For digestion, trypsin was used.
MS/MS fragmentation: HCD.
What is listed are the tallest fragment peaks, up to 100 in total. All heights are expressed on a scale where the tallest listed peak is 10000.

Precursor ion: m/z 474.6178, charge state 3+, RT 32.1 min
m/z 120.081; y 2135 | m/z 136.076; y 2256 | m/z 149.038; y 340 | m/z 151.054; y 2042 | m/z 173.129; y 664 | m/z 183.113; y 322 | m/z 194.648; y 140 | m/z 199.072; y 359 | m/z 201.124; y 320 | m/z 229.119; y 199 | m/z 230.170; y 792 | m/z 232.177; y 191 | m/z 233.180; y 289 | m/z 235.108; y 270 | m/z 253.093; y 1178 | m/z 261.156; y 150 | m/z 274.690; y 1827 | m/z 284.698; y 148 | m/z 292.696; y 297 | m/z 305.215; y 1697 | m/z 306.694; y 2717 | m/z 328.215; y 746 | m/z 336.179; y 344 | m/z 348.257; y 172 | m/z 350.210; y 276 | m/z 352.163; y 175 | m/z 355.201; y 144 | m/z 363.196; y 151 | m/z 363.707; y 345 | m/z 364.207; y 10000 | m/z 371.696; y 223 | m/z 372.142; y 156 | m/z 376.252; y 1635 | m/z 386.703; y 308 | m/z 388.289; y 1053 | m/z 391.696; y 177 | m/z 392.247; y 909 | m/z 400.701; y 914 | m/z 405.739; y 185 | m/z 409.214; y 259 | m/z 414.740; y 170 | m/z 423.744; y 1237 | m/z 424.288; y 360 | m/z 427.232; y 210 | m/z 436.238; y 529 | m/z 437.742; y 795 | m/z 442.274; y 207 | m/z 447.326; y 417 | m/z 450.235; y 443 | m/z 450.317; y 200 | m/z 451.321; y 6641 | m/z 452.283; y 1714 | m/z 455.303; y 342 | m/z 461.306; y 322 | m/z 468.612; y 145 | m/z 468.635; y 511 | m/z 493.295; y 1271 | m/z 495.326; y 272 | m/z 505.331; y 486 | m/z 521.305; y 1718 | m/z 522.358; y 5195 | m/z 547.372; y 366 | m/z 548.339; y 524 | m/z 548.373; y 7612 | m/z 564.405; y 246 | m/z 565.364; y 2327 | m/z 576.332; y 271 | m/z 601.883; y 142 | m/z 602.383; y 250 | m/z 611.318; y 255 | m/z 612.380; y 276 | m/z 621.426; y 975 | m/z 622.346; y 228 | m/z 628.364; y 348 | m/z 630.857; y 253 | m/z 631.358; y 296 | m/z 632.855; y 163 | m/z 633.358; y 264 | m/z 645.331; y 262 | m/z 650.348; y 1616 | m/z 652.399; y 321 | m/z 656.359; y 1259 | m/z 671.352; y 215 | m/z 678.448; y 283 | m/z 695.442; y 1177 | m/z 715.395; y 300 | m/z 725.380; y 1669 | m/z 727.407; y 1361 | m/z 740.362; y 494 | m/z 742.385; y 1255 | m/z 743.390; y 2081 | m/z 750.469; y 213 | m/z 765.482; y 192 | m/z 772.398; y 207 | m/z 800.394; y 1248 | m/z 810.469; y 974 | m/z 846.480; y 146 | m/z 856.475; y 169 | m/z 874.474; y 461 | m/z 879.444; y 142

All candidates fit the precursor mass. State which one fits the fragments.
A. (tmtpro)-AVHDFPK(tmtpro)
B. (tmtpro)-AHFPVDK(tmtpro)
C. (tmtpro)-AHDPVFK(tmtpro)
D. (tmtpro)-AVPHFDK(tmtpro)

Choice A, (tmtpro)-AVHDFPK(tmtpro). The counts of b and y ions that match are 13 for A, 2 for B, 4 for C and 2 for D.

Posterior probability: 0.90
Identified fragments: 364.207: b4++, 548.373: y2, 451.321: y1, 306.694: b3++, 120.081: imm(F), 274.690: y2++, 305.215: whole tag, 376.252: b1, 727.407: b4, 253.093: internal-HD, 695.442: y3, 810.469: y4, 437.742: b5++, 874.474: b5, 447.326: a2, 612.380: b3, 405.739: y4++, 352.163: internal-VHD, 348.257: a1, 846.480: a5, 468.612: parent-H2O+++, 355.201: b4-H2O++